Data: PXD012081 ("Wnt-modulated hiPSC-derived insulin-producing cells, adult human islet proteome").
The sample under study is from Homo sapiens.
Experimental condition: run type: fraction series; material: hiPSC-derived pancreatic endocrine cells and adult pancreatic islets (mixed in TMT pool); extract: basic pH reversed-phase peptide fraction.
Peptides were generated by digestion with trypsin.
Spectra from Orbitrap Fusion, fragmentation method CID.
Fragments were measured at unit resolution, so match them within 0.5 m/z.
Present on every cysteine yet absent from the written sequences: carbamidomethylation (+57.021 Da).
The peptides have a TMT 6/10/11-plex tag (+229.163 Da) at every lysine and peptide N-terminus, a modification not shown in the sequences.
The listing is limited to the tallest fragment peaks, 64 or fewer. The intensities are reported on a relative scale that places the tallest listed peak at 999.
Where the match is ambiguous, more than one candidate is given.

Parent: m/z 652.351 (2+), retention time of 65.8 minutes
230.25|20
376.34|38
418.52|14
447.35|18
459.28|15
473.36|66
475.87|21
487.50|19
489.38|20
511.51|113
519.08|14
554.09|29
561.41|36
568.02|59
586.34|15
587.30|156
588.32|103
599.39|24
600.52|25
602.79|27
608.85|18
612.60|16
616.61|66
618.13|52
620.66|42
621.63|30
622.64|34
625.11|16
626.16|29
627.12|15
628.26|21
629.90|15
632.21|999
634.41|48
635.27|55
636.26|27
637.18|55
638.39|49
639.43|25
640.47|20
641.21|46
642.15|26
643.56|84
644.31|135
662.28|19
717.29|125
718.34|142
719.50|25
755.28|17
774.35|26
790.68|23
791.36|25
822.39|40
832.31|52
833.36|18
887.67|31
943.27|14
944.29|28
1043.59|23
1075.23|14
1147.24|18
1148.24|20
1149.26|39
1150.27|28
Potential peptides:
  NQDWLGVSR: moderate
Fragment ions:
230.25|20 (?)
376.34|38 (?)
418.52|14 (?)
447.35|18 (?)
459.28|15 (?)
473.36|66 (?)
475.87|21 (?)
487.50|19 (?)
489.38|20 (?)
511.51|113 (?)
519.08|14 (?)
554.09|29 (?)
561.41|36 (?)
568.02|59 (?)
586.34|15 (?)
587.30|156 (b3)
588.32|103 (?)
599.39|24 (?)
600.52|25 (?)
602.79|27 (?)
608.85|18 (?)
612.60|16 (?)
616.61|66 (?)
618.13|52 (?)
620.66|42 (?)
621.63|30 (?)
622.64|34 (?)
625.11|16 (?)
626.16|29 (?)
627.12|15 (?)
628.26|21 (?)
629.90|15 (?)
632.21|999 (?)
634.41|48 (?)
635.27|55 (?)
636.26|27 (?)
637.18|55 (?)
638.39|49 (?)
639.43|25 (?)
640.47|20 (?)
641.21|46 (?)
642.15|26 (?)
643.56|84 (p-H2O(2+))
644.31|135 (p-NH3(2+))
662.28|19 (?)
717.29|125 (y6)
718.34|142 (?)
719.50|25 (?)
755.28|17 (?)
774.35|26 (?)
790.68|23 (?)
791.36|25 (?)
822.39|40 (?)
832.31|52 (y7)
833.36|18 (y7 isotope)
887.67|31 (?)
943.27|14 (?)
944.29|28 (?)
1043.59|23 (?)
1075.23|14 (?)
1147.24|18 (?)
1148.24|20 (?)
1149.26|39 (?)
1150.27|28 (?)